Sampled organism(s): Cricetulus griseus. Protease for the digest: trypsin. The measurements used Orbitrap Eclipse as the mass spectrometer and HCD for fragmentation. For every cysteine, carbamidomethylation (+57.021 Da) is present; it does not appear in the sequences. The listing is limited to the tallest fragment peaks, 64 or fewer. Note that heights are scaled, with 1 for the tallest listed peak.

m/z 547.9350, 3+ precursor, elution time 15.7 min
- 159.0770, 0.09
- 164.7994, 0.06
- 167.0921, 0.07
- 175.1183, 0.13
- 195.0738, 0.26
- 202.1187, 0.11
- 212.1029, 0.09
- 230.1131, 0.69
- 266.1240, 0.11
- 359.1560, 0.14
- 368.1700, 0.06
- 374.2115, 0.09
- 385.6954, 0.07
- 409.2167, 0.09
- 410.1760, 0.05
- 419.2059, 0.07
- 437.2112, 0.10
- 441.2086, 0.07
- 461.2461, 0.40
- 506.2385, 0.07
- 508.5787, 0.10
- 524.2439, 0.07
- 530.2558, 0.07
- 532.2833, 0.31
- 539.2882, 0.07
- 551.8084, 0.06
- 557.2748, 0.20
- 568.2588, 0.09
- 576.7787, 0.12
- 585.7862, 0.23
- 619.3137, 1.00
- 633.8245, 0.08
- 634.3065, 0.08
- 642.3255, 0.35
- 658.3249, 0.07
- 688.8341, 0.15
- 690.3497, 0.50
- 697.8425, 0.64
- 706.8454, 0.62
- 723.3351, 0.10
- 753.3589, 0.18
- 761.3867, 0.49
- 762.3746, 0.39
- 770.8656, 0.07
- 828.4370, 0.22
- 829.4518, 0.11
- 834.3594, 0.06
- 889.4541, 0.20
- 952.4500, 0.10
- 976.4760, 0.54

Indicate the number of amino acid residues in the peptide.
The peptide is 16 residues long.

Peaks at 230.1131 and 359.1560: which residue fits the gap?
Between the peaks lies a gap of 129.0429, matching glutamate (E), for which the residue mass is 129.0426.

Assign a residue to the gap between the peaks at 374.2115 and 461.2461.
The peaks are 87.0346 apart, matching serine (S) with residue mass 87.0320.

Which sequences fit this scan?
TQELGHSQAASASAQR
Match probability: 99%

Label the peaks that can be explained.
y6 619.3137 | b2 230.1131 | y14-H2O²⁺ 697.8425 | y14²⁺ 706.8454 | y10 976.4760 | y7 690.3497 | y8 761.3867 | y4 461.2461 | y15-NH3²⁺ 762.3746 | y13²⁺ 642.3255 | y5 532.2833 | y12²⁺ 585.7862 | y11²⁺ 557.2748 | y9 889.4541 | b7 753.3589 | b3 359.1560 | y1 175.1183 | y12-H2O²⁺ 576.7787 | a2 202.1187 | int. ELGH 437.2112 | b9 952.4500 | b2-H2O 212.1029 | int. AS 159.0770 | y3 374.2115 | b8²⁺ 441.2086 | y15²⁺ 770.8656 | b7-H2O²⁺ 368.1700 | int. GHSQ 410.1760